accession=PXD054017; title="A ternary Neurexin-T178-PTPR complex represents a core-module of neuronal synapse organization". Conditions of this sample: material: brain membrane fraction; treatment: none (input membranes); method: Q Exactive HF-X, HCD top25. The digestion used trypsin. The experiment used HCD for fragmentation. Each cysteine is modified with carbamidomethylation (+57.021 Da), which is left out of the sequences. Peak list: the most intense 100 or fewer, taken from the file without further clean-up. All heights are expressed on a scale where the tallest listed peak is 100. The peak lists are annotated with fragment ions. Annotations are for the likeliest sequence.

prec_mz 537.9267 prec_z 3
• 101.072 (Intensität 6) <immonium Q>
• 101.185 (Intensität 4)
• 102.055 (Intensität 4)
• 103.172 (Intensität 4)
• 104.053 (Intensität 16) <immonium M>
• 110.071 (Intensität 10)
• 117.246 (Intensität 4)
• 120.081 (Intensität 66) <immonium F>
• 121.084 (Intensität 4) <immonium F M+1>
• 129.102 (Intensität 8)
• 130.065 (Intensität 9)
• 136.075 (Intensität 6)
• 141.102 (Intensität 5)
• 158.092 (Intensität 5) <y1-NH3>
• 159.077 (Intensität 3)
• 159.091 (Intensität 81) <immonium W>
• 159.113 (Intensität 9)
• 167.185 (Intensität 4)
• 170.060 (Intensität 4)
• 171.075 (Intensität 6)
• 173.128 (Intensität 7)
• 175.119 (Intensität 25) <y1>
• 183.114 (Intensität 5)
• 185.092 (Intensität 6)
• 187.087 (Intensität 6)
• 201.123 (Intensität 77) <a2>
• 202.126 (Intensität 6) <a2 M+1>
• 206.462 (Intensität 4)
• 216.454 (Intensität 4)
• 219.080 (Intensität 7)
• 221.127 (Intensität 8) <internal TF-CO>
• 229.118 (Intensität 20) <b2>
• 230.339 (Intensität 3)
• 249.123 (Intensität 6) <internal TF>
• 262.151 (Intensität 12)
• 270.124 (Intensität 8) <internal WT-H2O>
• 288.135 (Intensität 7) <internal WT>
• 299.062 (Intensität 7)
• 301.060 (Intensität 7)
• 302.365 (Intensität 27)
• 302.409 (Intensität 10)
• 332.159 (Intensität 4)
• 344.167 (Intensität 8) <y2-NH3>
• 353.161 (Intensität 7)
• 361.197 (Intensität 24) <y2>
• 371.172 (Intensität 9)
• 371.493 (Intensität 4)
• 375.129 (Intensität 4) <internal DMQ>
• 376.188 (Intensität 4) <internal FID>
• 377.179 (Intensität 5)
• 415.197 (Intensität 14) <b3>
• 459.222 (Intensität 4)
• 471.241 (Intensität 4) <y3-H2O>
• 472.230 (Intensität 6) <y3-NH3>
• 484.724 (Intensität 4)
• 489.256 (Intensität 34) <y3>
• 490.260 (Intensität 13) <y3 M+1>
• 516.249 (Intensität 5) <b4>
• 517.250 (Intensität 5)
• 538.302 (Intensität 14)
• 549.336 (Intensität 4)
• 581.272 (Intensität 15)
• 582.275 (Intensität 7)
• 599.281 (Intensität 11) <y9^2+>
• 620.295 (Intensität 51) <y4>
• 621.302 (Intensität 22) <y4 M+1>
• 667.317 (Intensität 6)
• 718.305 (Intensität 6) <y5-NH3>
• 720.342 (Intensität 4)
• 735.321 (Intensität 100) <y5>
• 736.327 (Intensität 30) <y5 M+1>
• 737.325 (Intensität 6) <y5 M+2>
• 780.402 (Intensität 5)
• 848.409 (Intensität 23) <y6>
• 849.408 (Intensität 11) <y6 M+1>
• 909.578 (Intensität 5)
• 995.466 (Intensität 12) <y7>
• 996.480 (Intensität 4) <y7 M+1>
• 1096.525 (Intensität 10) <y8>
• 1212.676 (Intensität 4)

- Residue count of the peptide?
  It has 12 residues.

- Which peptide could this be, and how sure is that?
  DLWTTFIDMQWR
Assignment confidence: 0.99
Other candidates: none